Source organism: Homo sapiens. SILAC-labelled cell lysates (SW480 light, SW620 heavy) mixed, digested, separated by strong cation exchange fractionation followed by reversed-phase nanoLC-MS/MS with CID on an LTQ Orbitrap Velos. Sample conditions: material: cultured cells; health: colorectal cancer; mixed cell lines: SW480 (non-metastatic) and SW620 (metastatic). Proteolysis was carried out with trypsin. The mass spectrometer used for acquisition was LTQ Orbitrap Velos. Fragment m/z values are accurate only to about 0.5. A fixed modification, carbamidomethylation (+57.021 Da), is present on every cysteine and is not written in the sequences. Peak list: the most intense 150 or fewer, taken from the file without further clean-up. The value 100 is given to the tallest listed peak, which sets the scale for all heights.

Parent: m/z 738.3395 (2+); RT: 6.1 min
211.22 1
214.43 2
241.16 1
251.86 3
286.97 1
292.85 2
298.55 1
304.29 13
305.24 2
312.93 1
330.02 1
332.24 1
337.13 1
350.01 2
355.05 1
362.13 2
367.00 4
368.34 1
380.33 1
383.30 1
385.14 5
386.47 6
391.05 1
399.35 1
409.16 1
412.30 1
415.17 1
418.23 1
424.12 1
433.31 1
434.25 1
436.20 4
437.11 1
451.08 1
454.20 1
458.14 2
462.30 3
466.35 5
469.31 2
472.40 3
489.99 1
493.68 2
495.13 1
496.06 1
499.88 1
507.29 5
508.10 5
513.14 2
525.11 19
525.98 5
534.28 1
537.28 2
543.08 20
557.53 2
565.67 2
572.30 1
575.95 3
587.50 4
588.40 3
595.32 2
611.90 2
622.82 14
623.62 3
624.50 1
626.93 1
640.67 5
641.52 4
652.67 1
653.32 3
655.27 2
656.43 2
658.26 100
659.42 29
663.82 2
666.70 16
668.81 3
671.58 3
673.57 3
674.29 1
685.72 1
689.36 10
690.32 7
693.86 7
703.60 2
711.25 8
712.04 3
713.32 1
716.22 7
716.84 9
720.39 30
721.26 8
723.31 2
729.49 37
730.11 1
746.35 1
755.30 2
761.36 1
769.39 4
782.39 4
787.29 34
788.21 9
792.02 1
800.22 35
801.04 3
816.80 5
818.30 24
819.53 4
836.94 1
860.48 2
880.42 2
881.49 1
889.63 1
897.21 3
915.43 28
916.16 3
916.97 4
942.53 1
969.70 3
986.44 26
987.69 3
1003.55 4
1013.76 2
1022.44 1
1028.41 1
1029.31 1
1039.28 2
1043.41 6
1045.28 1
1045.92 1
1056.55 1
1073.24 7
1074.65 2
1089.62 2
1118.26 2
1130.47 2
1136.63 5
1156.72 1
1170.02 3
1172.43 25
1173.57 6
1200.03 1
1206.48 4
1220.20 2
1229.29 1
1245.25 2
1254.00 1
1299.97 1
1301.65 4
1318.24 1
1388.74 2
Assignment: SGSGGGSAKEPQEER (confidence 99%)
Modifications: none
Calculated monoisotopic mass: 1474.6648 Da
Mass error: -0.2 ppm
Explained intensity: 58%
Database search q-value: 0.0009
Protein: Serine/threonine-protein kinase WNK1 (WNK1, Q9H4A3)
Species: Homo sapiens
Precursor neutral mass: 1474.664 Da
Stretches of unproven order: P11-Q12
Peak identities:
| m/z | ion |
|---|---|
| 658.26 | y5 |
| 729.49 | precursor-H2O^2 |
| 800.22 | b10-H2O |
| 787.29 | y6 |
| 659.42 | y5+i |
| 915.43 | y7 |
| 986.44 | y8 |
| 1172.43 | b13 |
| 818.30 | b10 |
| 543.08 | b8-H2O |
| 666.70 | y13^2 |
| 622.82 | y12^2 |
| 304.29 | y2 |
| 689.36 | b9 |
| 788.21 | y6+i |
| 1043.41 | b12 |
| 1173.57 | b13+i |
| 385.14 | b6-H2O |
| 769.39 | y6-H2O |
| 1301.65 | b14 |
| 801.04 | b10-H2O+i |
| 1388.74 | y14 |
| 537.28 | y9^2 |
| 493.68 | y8^2 |
| 1130.47 | y10 |